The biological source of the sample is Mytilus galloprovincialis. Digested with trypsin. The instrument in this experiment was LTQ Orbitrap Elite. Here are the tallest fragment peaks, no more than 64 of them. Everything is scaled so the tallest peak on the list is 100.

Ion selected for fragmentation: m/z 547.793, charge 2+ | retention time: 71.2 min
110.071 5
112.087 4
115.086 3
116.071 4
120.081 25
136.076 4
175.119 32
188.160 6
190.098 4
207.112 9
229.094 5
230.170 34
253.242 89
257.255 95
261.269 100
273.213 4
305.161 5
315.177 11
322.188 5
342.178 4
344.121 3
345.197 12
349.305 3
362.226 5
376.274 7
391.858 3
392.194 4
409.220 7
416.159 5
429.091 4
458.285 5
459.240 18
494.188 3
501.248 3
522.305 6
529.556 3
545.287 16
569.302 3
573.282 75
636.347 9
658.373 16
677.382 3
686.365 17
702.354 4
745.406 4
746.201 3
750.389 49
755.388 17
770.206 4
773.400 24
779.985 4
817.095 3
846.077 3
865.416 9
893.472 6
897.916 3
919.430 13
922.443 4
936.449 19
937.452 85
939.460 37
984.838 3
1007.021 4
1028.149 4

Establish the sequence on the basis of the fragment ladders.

Precursor m/z 547.793 at 2+ works out to 1093.571 Da neutral mass.

The y series goes from the C-terminus, and its starting value is water plus a proton (19.018):
y1 175.119: +156.101 = R
y2 322.188: +147.069 = F
y3 409.220: +87.032 = S
y4 522.305: +113.085 = L/I
y5 636.347: +114.042 = N
y6 750.389: +114.042 = N
Last y ion to whole peptide (MH+): 344.19 = D with the terminal +229.16

b ladder (N-terminus first), start = proton (1.007):
b1 345.197: +344.190 = D with the terminal +229.16
b2 459.240: +114.043 = N
b3 573.282: +114.042 = N
b4 686.365: +113.083 = L/I
b5 773.400: +87.035 = S
From: last b ion; to: whole peptide (MH+ - H2O); difference: 303.17 = a gap (could be F + R, in either order)

Matched peptide: [TMT6plex]-DNNISFR. Calculated mass: 1093.572 Da. These steps cannot tell L from I.

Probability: 0.99
Ions assigned: 175.119 [y1], 322.188 [y2], 409.220 [y3], 522.305 [y4], 636.347 [y5], 750.389 [y6], 345.197 [b1], 459.240 [b2], 573.282 [b3], 686.365 [b4], 773.400 [b5], 305.161 [y2-NH3], 392.194 [y3-NH3], 755.388 [b5-H2O], 545.287 [a3], 658.373 [a4], 745.406 [a5], 342.178 [internal-NNI], 112.087 [immonium R-NH3], 120.081 [immonium F], 230.170 [whole tag]